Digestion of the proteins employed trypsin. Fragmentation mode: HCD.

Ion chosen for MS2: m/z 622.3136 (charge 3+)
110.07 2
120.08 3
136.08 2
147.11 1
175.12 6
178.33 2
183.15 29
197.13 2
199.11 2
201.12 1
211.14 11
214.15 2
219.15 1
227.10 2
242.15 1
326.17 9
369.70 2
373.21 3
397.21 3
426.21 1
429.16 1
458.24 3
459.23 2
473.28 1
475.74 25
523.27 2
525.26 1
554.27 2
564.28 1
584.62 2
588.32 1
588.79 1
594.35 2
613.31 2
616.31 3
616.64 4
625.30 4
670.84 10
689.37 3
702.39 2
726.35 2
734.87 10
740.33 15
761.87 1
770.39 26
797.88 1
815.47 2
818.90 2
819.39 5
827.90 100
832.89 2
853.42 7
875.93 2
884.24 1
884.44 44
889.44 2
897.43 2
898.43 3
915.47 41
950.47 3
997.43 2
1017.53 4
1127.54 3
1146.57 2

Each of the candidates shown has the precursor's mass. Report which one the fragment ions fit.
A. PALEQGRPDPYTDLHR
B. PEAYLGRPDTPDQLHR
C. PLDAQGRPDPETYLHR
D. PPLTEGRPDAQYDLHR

PLDAQGRPDPETYLHR, choice C. The b and y ions that match come to 2 for A, 3 for B, 20 for C and 2 for D.

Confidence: secure
Marked peaks: 175.12 y1, 588.32 y4, 689.37 y5, 915.47 y7, 458.24 y7++, 1127.54 y9, 564.28 y9++, 670.84 y11++, 734.87 y12++, 770.39 y13++, 827.90 y14++, 884.44 y15++, 211.14 b2, 326.17 b3, 397.21 b4, 525.26 b5, 369.70 b7++, 950.47 b9, 475.74 b9++, 588.79 b11++, 898.43 y7-NH3, 726.35 y12-NH3++, 761.87 y13-NH3++, 818.90 y14-H2O++, 819.39 y14-NH3++, 875.93 y15-NH3++, 183.15 a2, 616.31 p-H2O+++, 616.64 p-NH3+++, 199.11 internal PE-CO, 227.10 internal PE, 426.21 internal GRPD, 110.07 Imm-H, 136.08 Imm-Y